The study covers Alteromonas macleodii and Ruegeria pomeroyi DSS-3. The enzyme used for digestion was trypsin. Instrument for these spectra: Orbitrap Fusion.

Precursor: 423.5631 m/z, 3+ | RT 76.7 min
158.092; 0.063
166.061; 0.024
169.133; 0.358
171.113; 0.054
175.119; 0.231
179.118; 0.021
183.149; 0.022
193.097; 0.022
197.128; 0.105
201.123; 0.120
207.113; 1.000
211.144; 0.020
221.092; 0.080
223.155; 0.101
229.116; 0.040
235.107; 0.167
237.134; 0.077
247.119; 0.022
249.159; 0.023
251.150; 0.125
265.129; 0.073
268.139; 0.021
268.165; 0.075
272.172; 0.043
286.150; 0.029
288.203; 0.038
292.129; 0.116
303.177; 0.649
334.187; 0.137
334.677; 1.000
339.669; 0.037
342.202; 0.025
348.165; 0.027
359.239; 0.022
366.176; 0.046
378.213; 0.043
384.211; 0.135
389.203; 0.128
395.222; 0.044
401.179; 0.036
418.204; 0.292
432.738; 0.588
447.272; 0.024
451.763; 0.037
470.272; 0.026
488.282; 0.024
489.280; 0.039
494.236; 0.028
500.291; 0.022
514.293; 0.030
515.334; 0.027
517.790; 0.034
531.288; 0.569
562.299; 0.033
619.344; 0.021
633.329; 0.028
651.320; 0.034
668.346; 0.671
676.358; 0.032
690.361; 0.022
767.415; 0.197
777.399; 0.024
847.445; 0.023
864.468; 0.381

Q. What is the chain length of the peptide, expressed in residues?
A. Peptide length = 12 residues.

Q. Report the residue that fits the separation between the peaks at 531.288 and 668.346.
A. The two peaks differ by 137.058; this matches histidine (H), residue mass 137.059.

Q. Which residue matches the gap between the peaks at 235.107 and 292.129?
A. Difference 57.022, in line with glycine (G) (residue mass 57.021).

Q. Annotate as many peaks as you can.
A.
* 158.09 = y1-NH3
* 169.13 = internal PV-CO
* 171.11 = internal GL
* 175.12 = y1
* 183.15 = internal LP-CO
* 193.10 = internal YG-CO
* 197.13 = internal PV
* 201.12 = internal LD-CO
* 207.11 = a2
* 211.14 = internal LP
* 221.09 = internal YG
* 223.16 = internal HL-CO
* 229.12 = internal LD
* 235.11 = b2
* 237.13 = internal VH
* 251.15 = internal HL
* 268.17 = internal GLP
* 286.15 = y3-NH3
* 292.13 = b3
* 303.18 = y3
* 334.19 = internal PVH
* 334.68 = y6++
* 366.18 = internal HLD
* 384.21 = y7++
* 401.18 = y4-NH3
* 418.20 = y4
* 432.74 = y8++
* 447.27 = internal LPVH
* 489.28 = y9++
* 517.79 = y10++
* 531.29 = y5
* 562.30 = internal PVHLD
* 651.32 = y6-NH3
* 668.35 = y6
* 767.42 = y7
* 847.45 = y8-NH3
* 864.47 = y8

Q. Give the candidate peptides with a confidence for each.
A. AYGLPVHLDGAR
P(correct): 0.99

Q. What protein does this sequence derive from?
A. L-threonine aldolase, low-specificity, putative (SPO3156, Q5LNP7, Ruegeria pomeroyi), residues 163 to 174.

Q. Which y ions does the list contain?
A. y1, y3, y4, y5, y6, y7, y8, y9 and y10.

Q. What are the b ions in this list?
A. b2 and b3.